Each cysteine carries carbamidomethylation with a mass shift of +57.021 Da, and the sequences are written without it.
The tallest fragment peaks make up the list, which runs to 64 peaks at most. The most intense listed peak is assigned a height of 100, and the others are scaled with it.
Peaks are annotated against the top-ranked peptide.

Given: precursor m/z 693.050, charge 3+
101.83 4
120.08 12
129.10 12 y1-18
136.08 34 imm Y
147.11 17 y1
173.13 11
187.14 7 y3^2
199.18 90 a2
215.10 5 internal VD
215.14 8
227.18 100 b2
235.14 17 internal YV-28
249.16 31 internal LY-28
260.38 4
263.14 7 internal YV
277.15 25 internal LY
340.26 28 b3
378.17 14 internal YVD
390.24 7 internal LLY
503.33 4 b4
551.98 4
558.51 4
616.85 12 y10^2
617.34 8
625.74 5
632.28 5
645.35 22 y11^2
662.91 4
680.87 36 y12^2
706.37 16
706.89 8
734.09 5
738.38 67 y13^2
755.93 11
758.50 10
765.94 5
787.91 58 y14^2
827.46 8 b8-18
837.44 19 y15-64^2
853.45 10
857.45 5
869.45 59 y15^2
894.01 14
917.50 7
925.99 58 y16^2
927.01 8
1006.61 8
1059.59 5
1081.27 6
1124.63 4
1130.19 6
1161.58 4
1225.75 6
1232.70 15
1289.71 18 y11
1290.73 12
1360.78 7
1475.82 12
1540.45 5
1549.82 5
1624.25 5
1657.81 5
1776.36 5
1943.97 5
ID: LLLYVDAGPETM(+15.99)TQRLLK (almost certain, 99%)
Calculated mass: 2076.1289 Da
Measured neutral mass: 2076.128 Da

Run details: The sample comes from Homo sapiens. Fragmentation method: HCD.